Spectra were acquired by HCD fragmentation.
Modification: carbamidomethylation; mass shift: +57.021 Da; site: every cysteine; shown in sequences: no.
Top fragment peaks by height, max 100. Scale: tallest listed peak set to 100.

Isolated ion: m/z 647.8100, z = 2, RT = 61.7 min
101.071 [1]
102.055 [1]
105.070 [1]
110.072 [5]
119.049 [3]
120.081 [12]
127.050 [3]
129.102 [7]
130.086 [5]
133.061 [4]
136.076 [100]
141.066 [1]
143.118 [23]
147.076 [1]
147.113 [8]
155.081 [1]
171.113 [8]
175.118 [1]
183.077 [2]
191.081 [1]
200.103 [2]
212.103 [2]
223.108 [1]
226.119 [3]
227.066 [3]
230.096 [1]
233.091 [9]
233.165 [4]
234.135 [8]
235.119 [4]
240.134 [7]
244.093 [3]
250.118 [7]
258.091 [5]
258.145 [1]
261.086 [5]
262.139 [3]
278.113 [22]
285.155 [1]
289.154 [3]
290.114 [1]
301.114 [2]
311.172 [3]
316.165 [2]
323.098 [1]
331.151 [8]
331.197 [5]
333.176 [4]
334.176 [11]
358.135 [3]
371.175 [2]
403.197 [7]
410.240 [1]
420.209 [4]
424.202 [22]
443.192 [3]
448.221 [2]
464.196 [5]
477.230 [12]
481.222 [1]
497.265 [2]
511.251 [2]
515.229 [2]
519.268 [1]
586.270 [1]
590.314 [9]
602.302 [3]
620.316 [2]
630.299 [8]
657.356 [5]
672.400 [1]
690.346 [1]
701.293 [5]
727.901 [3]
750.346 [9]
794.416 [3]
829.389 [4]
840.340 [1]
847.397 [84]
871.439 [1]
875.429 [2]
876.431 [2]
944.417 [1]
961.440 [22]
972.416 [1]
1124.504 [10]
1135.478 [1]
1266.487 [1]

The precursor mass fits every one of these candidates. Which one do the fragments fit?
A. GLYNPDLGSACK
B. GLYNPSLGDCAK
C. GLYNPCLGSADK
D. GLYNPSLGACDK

Selected: C, GLYNPCLGSADK.

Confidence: firm
Fragment assignments: {"147.113": "y1", "262.139": "y2", "333.176": "y3", "420.209": "y4", "477.230": "y5", "590.314": "y6", "750.346": "y7", "847.397": "y8", "424.202": "y8++", "961.440": "y9", "481.222": "y9++", "1124.504": "y10", "171.113": "b2", "334.176": "b3", "448.221": "b4", "129.102": "y1-H2O", "130.086": "y1-NH3", "829.389": "y8-H2O", "316.165": "b3-H2O", "143.118": "a2", "212.103": "int NP", "230.096": "int PC-CO", "240.134": "int LGS-H2O", "250.118": "int YN-CO", "258.091": "int PC", "258.145": "int LGS", "278.113": "int YN", "371.175": "int PCL", "515.229": "int PCLGS", "136.076": "imm Y"}